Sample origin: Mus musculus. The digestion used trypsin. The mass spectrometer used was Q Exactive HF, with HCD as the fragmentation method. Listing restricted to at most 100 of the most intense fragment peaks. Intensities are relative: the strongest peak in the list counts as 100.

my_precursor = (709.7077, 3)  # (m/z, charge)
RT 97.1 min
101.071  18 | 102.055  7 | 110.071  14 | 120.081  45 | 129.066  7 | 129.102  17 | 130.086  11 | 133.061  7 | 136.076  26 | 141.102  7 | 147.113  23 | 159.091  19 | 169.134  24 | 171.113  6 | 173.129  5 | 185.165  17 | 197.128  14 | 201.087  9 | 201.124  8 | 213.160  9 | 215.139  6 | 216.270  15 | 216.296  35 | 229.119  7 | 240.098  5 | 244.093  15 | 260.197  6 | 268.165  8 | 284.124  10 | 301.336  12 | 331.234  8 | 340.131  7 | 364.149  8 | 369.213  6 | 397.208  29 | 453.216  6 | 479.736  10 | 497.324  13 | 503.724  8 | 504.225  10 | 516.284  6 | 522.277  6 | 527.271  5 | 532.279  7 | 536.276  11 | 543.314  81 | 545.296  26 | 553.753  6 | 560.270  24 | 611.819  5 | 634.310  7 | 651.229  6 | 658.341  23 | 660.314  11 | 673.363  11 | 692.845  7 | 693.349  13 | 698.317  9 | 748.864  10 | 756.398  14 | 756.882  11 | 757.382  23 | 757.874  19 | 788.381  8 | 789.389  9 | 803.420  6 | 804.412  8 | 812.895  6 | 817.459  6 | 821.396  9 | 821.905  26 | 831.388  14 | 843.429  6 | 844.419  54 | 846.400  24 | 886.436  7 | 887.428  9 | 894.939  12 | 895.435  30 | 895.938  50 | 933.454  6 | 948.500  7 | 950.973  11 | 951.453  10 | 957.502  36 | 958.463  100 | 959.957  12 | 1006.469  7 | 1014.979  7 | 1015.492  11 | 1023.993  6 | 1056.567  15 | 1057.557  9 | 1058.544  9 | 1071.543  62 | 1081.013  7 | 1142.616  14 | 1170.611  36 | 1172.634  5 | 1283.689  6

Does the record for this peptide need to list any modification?
No modification to report.

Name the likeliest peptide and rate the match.
GRIAVGSDSDLVIWDPDALK [0.99]

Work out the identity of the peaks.
y1-H2O 129.102, y1-NH3 130.086, y1 147.113, immonium W 159.091, y2 260.197, int. PDA 284.124, y3 331.234, int. PDAL 397.208, b10++ 479.736, b5 497.324, b11-H2O++ 527.271, b11++ 536.276, y5 543.314, y6 658.341, b8 756.398, b9 843.429, y7 844.419, y18-H2O++ 948.500, y8 957.502, b10 958.463, y9 1056.567, b11 1071.543, a12 1142.616, b12 1170.611, b13 1283.689